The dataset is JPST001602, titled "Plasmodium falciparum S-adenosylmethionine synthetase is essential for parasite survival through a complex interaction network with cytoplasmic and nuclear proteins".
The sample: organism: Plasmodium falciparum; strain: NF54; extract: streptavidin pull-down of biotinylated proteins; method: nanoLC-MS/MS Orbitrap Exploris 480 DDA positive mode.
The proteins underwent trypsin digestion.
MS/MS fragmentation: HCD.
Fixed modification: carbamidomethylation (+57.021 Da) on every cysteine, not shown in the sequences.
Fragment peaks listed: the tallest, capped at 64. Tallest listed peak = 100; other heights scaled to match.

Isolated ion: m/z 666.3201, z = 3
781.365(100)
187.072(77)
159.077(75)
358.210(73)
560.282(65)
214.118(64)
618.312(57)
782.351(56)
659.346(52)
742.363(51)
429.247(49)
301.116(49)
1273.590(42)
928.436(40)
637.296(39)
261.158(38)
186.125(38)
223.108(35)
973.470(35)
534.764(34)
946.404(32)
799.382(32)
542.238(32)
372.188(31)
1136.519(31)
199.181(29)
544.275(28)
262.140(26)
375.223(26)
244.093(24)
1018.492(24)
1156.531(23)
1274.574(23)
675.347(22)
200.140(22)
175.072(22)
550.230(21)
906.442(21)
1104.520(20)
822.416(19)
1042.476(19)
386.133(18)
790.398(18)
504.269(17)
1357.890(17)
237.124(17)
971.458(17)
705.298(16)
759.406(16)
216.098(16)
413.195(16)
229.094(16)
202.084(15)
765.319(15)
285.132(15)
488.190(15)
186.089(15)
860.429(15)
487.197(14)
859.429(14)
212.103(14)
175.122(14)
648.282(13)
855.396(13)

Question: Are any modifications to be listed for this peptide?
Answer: No, there is none to report.

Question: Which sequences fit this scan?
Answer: GENVNPLHYNDSIDAPNK - 0.99

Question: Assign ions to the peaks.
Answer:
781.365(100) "?"
187.072(77) "b2"
159.077(75) "a2"
358.210(73) "y3"
560.282(65) "?"
214.118(64) "?"
618.312(57) "?"
782.351(56) "?"
659.346(52) "?"
742.363(51) "y13++"
429.247(49) "y4"
301.116(49) "b3"
1273.590(42) "y11"
928.436(40) "?"
637.296(39) "y11++"
261.158(38) "y2"
186.125(38) "?"
223.108(35) "?"
973.470(35) "y9"
534.764(34) "?"
946.404(32) "?"
799.382(32) "y14++"
542.238(32) "?"
372.188(31) "?"
1136.519(31) "y10"
199.181(29) "?"
544.275(28) "y5"
262.140(26) "?"
375.223(26) "?"
244.093(24) "?"
1018.492(24) "?"
1156.531(23) "?"
1274.574(23) "?"
675.347(22) "?"
200.140(22) "?"
175.072(22) "?"
550.230(21) "?"
906.442(21) "?"
1104.520(20) "?"
822.416(19) "?"
1042.476(19) "?"
386.133(18) "?"
790.398(18) "?"
504.269(17) "?"
1357.890(17) "?"
237.124(17) "?"
971.458(17) "?"
705.298(16) "?"
759.406(16) "?"
216.098(16) "?"
413.195(16) "?"
229.094(16) "?"
202.084(15) "?"
765.319(15) "?"
285.132(15) "?"
488.190(15) "?"
186.089(15) "?"
860.429(15) "y8 isotope"
487.197(14) "?"
859.429(14) "y8"
212.103(14) "?"
175.122(14) "?"
648.282(13) "?"
855.396(13) "?"

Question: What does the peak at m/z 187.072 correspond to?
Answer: The peak at m/z 187.072 comes from b2, that is, the first 2 residues (GE), charge 1+.

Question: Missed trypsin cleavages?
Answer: Missed sites: 0.

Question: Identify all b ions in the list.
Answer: b2 and b3.

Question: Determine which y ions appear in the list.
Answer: y2, y3, y4, y5, y8, y9, y10, y11, y13 and y14.